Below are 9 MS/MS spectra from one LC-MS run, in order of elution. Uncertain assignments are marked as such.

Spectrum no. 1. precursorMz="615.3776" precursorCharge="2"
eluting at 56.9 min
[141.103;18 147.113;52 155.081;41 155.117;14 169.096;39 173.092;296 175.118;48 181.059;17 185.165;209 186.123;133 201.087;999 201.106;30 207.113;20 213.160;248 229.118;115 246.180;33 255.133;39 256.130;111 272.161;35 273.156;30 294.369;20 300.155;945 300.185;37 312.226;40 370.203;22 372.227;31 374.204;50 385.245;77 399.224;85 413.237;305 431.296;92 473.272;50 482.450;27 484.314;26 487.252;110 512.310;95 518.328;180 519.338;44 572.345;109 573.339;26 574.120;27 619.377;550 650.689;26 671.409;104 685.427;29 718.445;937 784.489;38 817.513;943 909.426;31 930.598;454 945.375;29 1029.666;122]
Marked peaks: 147.113: y1, 246.180: y2, 431.296: y3, 518.328: y4, 619.377: y5, 718.445: y6, 817.513: y7, 930.598: y8, 1029.666: y9, 201.087: b2, 300.155: b3, 413.237: b4, 512.310: b5, 173.092: a2, 272.161: a3, 385.245: a4, 484.314: a5, 185.165: int VL-CO, 213.160: int VL, 229.118: int EV, 273.156: int SK[+57.0215], 312.226: int VLV, 374.204: int TSK[+57.0215], 473.272: int VTSK[+57.0215]
Top hit: AEVLVVTSK[+57.0215]VK (confidence 90%)
Monoisotopic mass: 1228.7391 Da | Precursor neutral mass: 1228.741 Da | Stretches of unproven order: A1-E2

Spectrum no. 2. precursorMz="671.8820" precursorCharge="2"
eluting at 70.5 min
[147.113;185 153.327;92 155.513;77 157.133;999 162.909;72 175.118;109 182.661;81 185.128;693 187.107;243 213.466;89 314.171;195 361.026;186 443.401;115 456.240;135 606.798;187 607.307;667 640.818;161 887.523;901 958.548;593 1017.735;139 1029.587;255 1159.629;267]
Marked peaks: 147.113: y1, 887.523: y8, 958.548: y9, 1029.587: y10, 185.128: b2, 314.171: b3, 456.240: b5, 157.133: a2
Top hit: AIEAAGGK[+58.0055]VEVIK (confidence 35%)
Precursor neutral mass: 1341.749 Da

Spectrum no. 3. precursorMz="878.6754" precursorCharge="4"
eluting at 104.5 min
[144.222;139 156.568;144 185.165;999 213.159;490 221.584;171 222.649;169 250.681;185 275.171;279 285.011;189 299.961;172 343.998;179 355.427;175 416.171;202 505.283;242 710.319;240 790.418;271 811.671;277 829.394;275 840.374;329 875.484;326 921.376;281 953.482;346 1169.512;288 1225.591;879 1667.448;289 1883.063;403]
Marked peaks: 275.171: y2, 505.283: y4, 790.418: y7, 953.482: y8, 1225.591: y11, 213.159: b2, 185.165: a2
Top hit: IVSSGGEVTVATHPSGWQM[+15.9949]TGSVGSQYGDIMVQK with an M+2 precursor (confidence 50%); else IVSSGGEVTVATHPSGW[+15.9949]QMTGSVGSQYGDIMVQK with an M+2 precursor (confidence 5%)
The site of the modification is ambiguous.
Precursor neutral mass: 3510.672 Da (M+2 peak)

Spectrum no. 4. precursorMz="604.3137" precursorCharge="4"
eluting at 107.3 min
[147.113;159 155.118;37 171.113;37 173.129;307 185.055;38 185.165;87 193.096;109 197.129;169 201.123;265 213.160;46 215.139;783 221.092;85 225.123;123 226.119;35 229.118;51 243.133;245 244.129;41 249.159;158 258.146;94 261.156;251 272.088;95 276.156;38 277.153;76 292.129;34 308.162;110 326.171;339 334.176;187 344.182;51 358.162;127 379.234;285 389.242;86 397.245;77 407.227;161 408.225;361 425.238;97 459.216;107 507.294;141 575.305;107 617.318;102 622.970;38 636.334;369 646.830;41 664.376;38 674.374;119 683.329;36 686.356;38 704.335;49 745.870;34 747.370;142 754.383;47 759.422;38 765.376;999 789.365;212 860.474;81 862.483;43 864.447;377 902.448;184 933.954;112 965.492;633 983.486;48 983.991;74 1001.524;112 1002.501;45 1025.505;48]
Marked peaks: 147.113: y1, 276.156: y2, 389.242: y3, 575.305: y5, 759.422: y7, 860.474: y8, 754.383: y14 2+, 933.954: y17 2+, 622.970: y17 3+, 983.486: y18 2+, 171.113: b2, 334.176: b3, 258.146: y2-H2O, 745.870: y14-NH3 2+, 983.991: y18 2+ M+1
Top hit: IGYLVMDLHSSQAHTLAADIEK with an M+2 precursor (confidence 90%)
Monoisotopic mass: 2411.2155 Da | Precursor neutral mass: 2413.226 Da (M+2 peak) | Stretches of unproven order: I1-G2, M6-L8, H9-H14, L16-A17, A18-D19

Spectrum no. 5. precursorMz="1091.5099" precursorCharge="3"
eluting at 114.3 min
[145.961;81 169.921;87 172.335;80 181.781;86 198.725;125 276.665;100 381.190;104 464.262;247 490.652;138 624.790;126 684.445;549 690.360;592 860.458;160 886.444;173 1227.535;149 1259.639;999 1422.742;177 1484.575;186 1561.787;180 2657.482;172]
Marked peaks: 464.262: y4, 690.360: y6, 860.458: y8, 1259.639: y12, 886.444: b7
Top hit: LLQQQM[+15.9949]QGQQQEDYGGYPNSTGLPEAAFR with an M+2 precursor (confidence 55%)
Precursor neutral mass: 3271.508 Da (M+2 peak)

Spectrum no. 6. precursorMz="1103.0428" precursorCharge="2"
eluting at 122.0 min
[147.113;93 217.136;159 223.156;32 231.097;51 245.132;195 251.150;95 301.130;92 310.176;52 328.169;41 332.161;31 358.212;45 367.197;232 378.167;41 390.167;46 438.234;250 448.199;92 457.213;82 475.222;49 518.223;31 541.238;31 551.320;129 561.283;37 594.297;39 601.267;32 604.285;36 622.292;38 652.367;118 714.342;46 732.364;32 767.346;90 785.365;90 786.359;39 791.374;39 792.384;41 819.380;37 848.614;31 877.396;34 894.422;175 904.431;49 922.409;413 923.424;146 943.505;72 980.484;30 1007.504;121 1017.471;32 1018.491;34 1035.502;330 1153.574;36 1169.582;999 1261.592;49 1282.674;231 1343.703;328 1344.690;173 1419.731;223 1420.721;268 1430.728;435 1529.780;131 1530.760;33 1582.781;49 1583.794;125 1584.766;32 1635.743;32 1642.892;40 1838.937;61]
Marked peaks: 147.113: y1, 310.176: y2, 367.197: y3, 438.234: y4, 551.320: y5, 652.367: y6, 1169.582: y10, 1282.674: y11, 1419.731: y12, 1582.781: y13, 980.484: y16 2+, 245.132: b2, 475.222: b4, 622.292: b5, 785.365: b6, 922.409: b7, 1035.502: b8, 1261.592: b10, 328.169: b3-H2O, 457.213: b4-H2O, 604.285: b5-H2O, 767.346: b6-H2O, 1017.471: b8-H2O, 1635.743: b13-H2O, 217.136: a2, 594.297: a5, 894.422: a7, 1007.504: a8, 223.156: int HL-CO, 231.097: int TE, 251.150: int HL, 301.130: int YH, 378.167: int TEF, 390.167: int PEY, 448.199: int FYH, 518.223: int PEYQ, 561.283: int FYHL, 1583.794: y13 M+1
Top hit: MLTEFYHLPEYQTLAGYK with an M+1 precursor (confidence 99%)
Monoisotopic mass: 2203.0660 Da | Precursor neutral mass: 2204.071 Da (M+1 peak) | Stretches of unproven order: M1-L2, T3-E4, P9-E10, Y11-Q12

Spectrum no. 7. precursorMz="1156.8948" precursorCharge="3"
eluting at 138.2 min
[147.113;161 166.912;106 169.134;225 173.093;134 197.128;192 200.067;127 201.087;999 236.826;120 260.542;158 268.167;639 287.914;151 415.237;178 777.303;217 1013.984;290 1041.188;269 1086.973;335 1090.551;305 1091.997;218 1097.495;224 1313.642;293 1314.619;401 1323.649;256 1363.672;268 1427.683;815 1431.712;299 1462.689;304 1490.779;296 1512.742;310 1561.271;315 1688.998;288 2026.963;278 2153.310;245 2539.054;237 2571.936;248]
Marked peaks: none
Top hit: unidentified
Precursor neutral mass: 3467.663 Da

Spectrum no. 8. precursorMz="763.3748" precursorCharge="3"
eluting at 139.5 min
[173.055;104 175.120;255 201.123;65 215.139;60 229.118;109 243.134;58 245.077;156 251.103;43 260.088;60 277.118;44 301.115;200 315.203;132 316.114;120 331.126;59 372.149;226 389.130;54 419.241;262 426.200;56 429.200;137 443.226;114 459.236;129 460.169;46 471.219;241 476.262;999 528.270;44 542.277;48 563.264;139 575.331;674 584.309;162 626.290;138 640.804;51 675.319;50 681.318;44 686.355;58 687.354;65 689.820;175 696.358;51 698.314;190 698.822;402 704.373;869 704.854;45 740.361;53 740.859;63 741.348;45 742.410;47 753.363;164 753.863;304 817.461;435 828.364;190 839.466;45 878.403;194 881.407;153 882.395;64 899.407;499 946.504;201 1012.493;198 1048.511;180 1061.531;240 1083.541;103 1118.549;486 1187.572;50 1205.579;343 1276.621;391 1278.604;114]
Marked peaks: 175.120: y1, 419.241: y3, 476.262: y4, 575.331: y5, 704.373: y6, 817.461: y7, 946.504: y8, 1061.531: y9, 1118.549: y10, 1205.579: y11, 1276.621: y12, 173.055: b2, 301.115: b3, 372.149: b4, 471.219: b5, 584.309: b6, 828.364: b8, 899.407: b9, 1012.493: b10, 1083.541: b11, 459.236: y4-NH3, 686.355: y6-H2O, 687.354: y6-NH3, 1187.572: y11-H2O, 681.318: b7-H2O, 881.407: b9-H2O, 882.395: b9-NH3, 443.226: a5, 201.123: int LD-CO, 215.139: int EI-CO, 229.118: int LD, 243.134: int EI, 245.077: int DE, 260.088: int SGD, 316.114: int DEA, 331.126: int ASGD, 389.130: int SGDE, 429.200: int LDEA
Top hit: N[+0.9840]GQAVLDEAIASGDEIEVGPFR (confidence 98%)
Monoisotopic mass: 2287.0968 Da | Precursor neutral mass: 2287.103 Da | Stretches of unproven order: N1-G2, D7-E8, P20-F21

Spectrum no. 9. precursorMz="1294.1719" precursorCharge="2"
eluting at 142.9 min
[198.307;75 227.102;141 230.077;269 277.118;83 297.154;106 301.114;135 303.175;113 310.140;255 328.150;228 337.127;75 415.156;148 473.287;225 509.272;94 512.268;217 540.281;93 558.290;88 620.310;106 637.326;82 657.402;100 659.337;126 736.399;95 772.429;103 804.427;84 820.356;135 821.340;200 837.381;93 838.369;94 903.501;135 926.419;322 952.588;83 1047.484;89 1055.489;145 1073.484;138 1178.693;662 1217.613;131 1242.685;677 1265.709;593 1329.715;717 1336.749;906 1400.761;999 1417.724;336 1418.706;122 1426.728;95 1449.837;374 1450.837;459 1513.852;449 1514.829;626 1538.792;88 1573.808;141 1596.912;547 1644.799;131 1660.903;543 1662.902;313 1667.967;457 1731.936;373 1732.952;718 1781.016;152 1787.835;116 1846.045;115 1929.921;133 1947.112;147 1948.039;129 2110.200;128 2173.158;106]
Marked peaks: 303.175: y3, 473.287: y5, 657.402: y7, 804.427: y8, 903.501: y9, 1242.685: y12, 1329.715: y13, 1400.761: y14, 1513.852: y15, 1660.903: y16, 1731.936: y17, 230.077: b2, 301.114: b3, 415.156: b4, 926.419: b9, 1073.484: b10, 1929.921: b18, 952.588: y10-CH4SO, 1178.693: y12-CH4SO, 1265.709: y13-CH4SO, 1336.749: y14-CH4SO, 1449.837: y15-CH4SO, 1596.912: y16-CH4SO, 1781.016: y18-CH4SO, 837.381: b8-H2O, 838.369: b8-NH3, 1055.489: b10-H2O, 310.140: int PET-H2O, 328.150: int PET, 512.268: int PETLA, 659.337: int PETLAF, 1450.837: y15-CH4SO M+1, 1732.952: y17 M+1
Top hit: NDANPETLAFIASPEIVM[+15.9949]ALGLAGR with an M+1 precursor (confidence 99%)
Monoisotopic mass: 2585.3159 Da | Precursor neutral mass: 2586.329 Da (M+1 peak) | Stretches of unproven order: N1-D2, P5-L8, P14-I16, A19-L20, G21-L22, A23-R25

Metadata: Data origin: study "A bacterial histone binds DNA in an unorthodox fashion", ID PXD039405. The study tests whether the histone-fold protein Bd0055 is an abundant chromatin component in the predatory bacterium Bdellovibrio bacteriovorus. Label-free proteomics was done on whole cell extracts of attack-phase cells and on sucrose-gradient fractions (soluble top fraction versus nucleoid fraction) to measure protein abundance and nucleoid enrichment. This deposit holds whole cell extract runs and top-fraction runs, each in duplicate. For digestion, trypsin was used. Fragmentation = HCD.